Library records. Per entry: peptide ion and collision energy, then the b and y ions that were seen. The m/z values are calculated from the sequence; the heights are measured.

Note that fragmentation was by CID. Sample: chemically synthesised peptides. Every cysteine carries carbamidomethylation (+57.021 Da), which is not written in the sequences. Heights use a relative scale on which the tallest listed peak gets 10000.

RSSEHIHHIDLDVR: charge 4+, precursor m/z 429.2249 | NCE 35
166.0899,14 = b3²⁺
175.1190,195 = y1
195.1108,14 = y3²⁺
237.4575,7 = b6³⁺
244.1404,36 = b2
274.1874,5767 = y2
283.1438,28 = b7³⁺
299.1406,1060 = b5²⁺
309.1663,70 = y5²⁺
328.8301,436 = b8³⁺
331.1725,51 = b3
355.6826,296 = b6²⁺
365.7083,282 = y6²⁺
366.5248,591 = b9³⁺
373.2086,146 = y9³⁺
389.2143,417 = y3
404.8671,3059 = b10³⁺
418.8949,347 = y10³⁺
424.2121,82 = b7²⁺
434.2378,72 = y7²⁺
442.5618,222 = b11³⁺
460.2150,671 = b4
480.9041,10000 = b12³⁺
492.7415,2372 = b8²⁺
502.2984,1332 = y4
502.7672,1332 = y8²⁺
513.9269,51 = b13³⁺
519.9305,101 = y13³⁺
549.2836,390 = b9²⁺
559.3093,431 = y9²⁺
597.2739,605 = b5
606.7971,427 = b10²⁺
617.3253,1906 = y5
627.8387,87 = y10²⁺
663.3391,183 = b11²⁺
692.3600,41 = y11²⁺
710.3580,271 = b6
720.8525,96 = b12²⁺
730.4094,244 = y6
735.8760,3 = y12²⁺
779.3920,29 = y13²⁺
847.4169,214 = b7
867.4683,63 = y7
1004.5272,8 = y8

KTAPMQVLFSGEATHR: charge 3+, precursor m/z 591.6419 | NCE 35
175.1190,22 = y1
199.6235,65 = b4²⁺
207.1164,94 = y3²⁺
230.1499,166 = b2
242.6350,278 = y4²⁺
265.1438,94 = b5²⁺
301.1870,343 = b3
335.6670,6665 = y6²⁺
379.1830,1893 = y7²⁺
413.2256,1245 = y3
435.2493,462 = b8²⁺
484.2627,1621 = y4
509.2592,1158 = y9²⁺
529.2803,612 = b5
552.2995,570 = b10²⁺
558.7935,647 = y10²⁺
613.3052,1168 = y5
622.8228,308 = y11²⁺
645.3315,526 = b12²⁺
657.3389,1356 = b6
670.3267,3672 = y6
680.8501,155 = b13²⁺
688.3430,417 = y12²⁺
731.3740,368 = b14²⁺
736.8694,3044 = y13²⁺
756.4073,2771 = b7
757.3588,8623 = y7
772.3879,2791 = y14²⁺
799.9034,628 = b15²⁺
822.9117,10000 = y15²⁺
869.4913,1659 = b8
904.4272,3638 = y8
1016.5598,570 = b9
1017.5112,1177 = y9
1103.5918,166 = b10
1116.5796,253 = y10
1160.6133,121 = b11
1244.6382,42 = y11
1289.6559,150 = b12
1360.6930,20 = b13
1375.6787,27 = y12
1461.7406,23 = b14
1472.7314,17 = y13

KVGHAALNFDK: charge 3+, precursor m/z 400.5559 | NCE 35
143.0997,406 = b3²⁺
147.1128,1558 = y1
205.1077,41 = y3²⁺
211.6292,1434 = b4²⁺
228.1707,226 = b2
247.1477,1790 = b5²⁺
262.1292,1047 = y4²⁺
262.1397,1047 = y2
282.6663,3042 = b6²⁺
285.1921,61 = b3
318.6712,858 = y5²⁺
339.2083,1953 = b7²⁺
354.1898,491 = y6²⁺
389.7083,2749 = y7²⁺
396.2298,312 = b8²⁺
409.2082,1027 = y3
422.2510,2937 = b4
458.2378,1837 = y8²⁺
469.7640,1005 = b9²⁺
486.7485,4197 = y9²⁺
493.2881,437 = b5
523.2511,4407 = y4
527.2775,2773 = b10²⁺
536.2827,10000 = y10²⁺
564.3253,502 = b6
636.3351,7764 = y5
677.4093,201 = b7
707.3723,3586 = y6
778.4094,1260 = y7
791.4523,97 = b8
915.4683,17 = y8
938.5207,3 = b9
972.4897,2 = y9

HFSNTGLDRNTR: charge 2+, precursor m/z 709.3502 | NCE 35
276.1666,584 = y2
285.1346,3545 = b2
372.1666,765 = b3
379.1850,14 = b7²⁺
390.2096,2461 = y3
486.2096,892 = b4
514.7490,85 = b9²⁺
523.7705,588 = y9²⁺
546.3107,8311 = y4
567.2865,2467 = y10²⁺
571.7705,134 = b10²⁺
587.2573,474 = b5
622.2944,930 = b11²⁺
640.8207,2491 = y11²⁺
644.2787,742 = b6
661.3376,1477 = y5
757.3628,921 = b7
774.4217,300 = y6
831.4431,297 = y7
872.3897,10000 = b8
932.4908,421 = y8
1028.4908,723 = b9
1046.5337,533 = y9
1133.5658,563 = y10
1142.5337,610 = b10
1243.5814,981 = b11
1280.6342,45 = y11

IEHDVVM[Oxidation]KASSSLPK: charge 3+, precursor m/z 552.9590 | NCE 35
179.1284,47 = y3²⁺
190.6001,36 = b3²⁺
243.1339,1005 = b2
244.1656,1244 = y2
248.1135,38 = b4²⁺
266.1605,119 = y5²⁺
309.6765,96 = y6²⁺
345.1951,378 = y7²⁺
347.1819,191 = b6²⁺
357.2496,423 = y3
380.1928,498 = b3
409.2425,369 = y8²⁺
420.6996,234 = b7²⁺
444.2816,405 = y4
482.7602,1318 = y9²⁺
484.7471,570 = b8²⁺
495.2198,954 = b4
520.2657,2296 = b9²⁺
531.3137,5390 = y5
532.2944,5749 = y10²⁺
581.8287,676 = y11²⁺
594.2882,486 = b5
607.2977,675 = b11²⁺
618.3457,2075 = y6
639.3421,2519 = y12²⁺
650.8137,352 = b12²⁺
689.3828,2714 = y7
693.3566,1303 = b6
707.8716,10000 = y13²⁺
755.8821,409 = b14²⁺
772.3929,1722 = y14²⁺
817.4778,719 = y8
840.3920,992 = b7
964.5132,117 = y9
968.4870,104 = b8
1039.5240,28 = b9
1063.5817,42 = y10
1126.5562,28 = b10
1162.6500,50 = y11
1213.5881,10 = b11
1300.6201,29 = b12

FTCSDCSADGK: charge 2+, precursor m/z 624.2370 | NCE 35
204.1343,805 = y2
239.1188,28 = y5²⁺
249.1234,1589 = b2
319.1341,824 = y6²⁺
319.1612,824 = y3
390.1983,540 = y4
409.1540,565 = b3
477.2303,955 = y5
496.1860,410 = b4
500.1790,10000 = y9²⁺
550.7028,3003 = y10²⁺
611.2130,1296 = b5
637.2610,1943 = y6
752.2880,2061 = y7
771.2437,334 = b6
839.3199,5352 = y8
858.2757,192 = b7
929.3128,476 = b8
999.3506,8398 = y9
1044.3397,1808 = b9
1100.3983,391 = y10
1101.3612,435 = b10

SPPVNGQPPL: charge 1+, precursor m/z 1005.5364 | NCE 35
282.1448,14 = b3
326.2074,955 = y3
381.2133,159 = b4
454.2660,34 = y4
495.2562,437 = b5
511.2875,13 = y5
552.2776,270 = b6
625.3304,191 = y6
680.3362,10000 = b7
724.3988,41 = y7
777.3890,717 = b8
821.4516,1095 = y8
874.4418,350 = b9
918.5043,167 = y9

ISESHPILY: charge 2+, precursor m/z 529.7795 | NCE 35
182.0812,3337 = y1
201.1234,614 = b2
295.1652,2451 = y2
321.6841,3 = y5²⁺
326.1585,13 = b6²⁺
330.1660,60 = b3
365.2001,3 = y6²⁺
382.7005,469 = b7²⁺
408.2493,23 = y3
417.1980,81 = b4
439.2425,3411 = b8²⁺
473.2375,96 = y8²⁺
505.3021,1985 = y4
554.2569,1486 = b5
642.3610,241 = y5
651.3097,145 = b6
729.3930,777 = y6
764.3937,4844 = b7
858.4356,2465 = y7
877.4778,10000 = b8
945.4677,1642 = y8

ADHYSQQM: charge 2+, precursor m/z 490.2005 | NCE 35
150.0583,2059 = y1
187.0713,62 = b2
244.1004,44 = b4²⁺
278.1169,2247 = y2
324.1302,690 = b3
351.6457,898 = b6²⁺
397.1685,316 = y6²⁺
415.6750,10000 = b7²⁺
454.6820,262 = y7²⁺
574.2256,887 = b5
656.2708,522 = y5
702.2842,5771 = b6
793.3298,85 = y6
830.3428,9692 = b7
908.3567,10 = y7

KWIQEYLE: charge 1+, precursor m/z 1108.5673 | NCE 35
315.1815,38 = b2
424.2078,65 = y3
428.2656,495 = b3
553.2504,84 = y4
556.3242,376 = b4
681.3090,508 = y5
685.3668,1234 = b5
794.3931,325 = y6
848.4301,3918 = b6
961.5142,10000 = b7
980.4724,566 = y7

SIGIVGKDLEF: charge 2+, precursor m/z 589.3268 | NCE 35
166.0863,338 = y1
201.1234,967 = b2
258.1448,1361 = b3
295.1288,614 = y2
326.1711,168 = y5²⁺
328.2105,6 = b7²⁺
354.6818,87 = y6²⁺
371.2289,2830 = b4
404.2160,91 = y7²⁺
408.2129,106 = y3
442.2660,951 = b9²⁺
460.7580,53 = y8²⁺
470.2973,2788 = b5
489.2687,462 = y9²⁺
523.2399,190 = y4
527.3188,192 = b6
545.8108,36 = y10²⁺
651.3348,604 = y5
655.4138,362 = b7
708.3563,5811 = y6
770.4407,387 = b8
807.4247,7480 = y7
883.5247,3298 = b9
920.5088,244 = y8
977.5302,3411 = y9
1012.5673,10000 = b10
1090.6143,3 = y10

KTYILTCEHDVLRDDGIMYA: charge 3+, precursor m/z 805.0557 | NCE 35
230.1499,6 = b2
253.1183,275 = y2
310.1943,13 = b5²⁺
384.1588,175 = y3
393.2133,20 = b3
497.2428,36 = y4
505.2548,6 = b8²⁺
506.2973,83 = b4
527.2553,46 = y9²⁺
554.2643,55 = y5
573.7842,142 = b9²⁺
619.3813,163 = b5
631.2977,356 = b10²⁺
634.3030,110 = y11²⁺
669.2913,177 = y6
680.8319,169 = b11²⁺
702.8325,280 = y12²⁺
720.4291,72 = b6
737.3740,142 = b12²⁺
767.3538,197 = y13²⁺
784.3182,400 = y7
815.4245,151 = b13²⁺
847.3691,63 = y14²⁺
872.9380,388 = b14²⁺
880.4597,107 = b7
897.8929,135 = y15²⁺
930.4515,808 = b15²⁺
940.4193,211 = y8
954.4349,361 = y16²⁺
958.9622,580 = b16²⁺
1009.5023,129 = b8
1010.9770,220 = y17²⁺
1015.5042,5410 = b17²⁺
1053.5034,173 = y9
1081.0244,10000 = b18²⁺
1092.5087,754 = y18²⁺
1143.0325,2104 = y19²⁺
1146.5612,49 = b9
1152.5718,143 = y10
1162.5562,348 = b19²⁺
1261.5881,52 = b10
1267.5988,93 = y11
1360.6566,17 = b11
1404.6576,35 = y12
1473.7406,2 = b12
1533.7002,8 = y13
1693.7308,3 = y14
1907.8627,2 = y16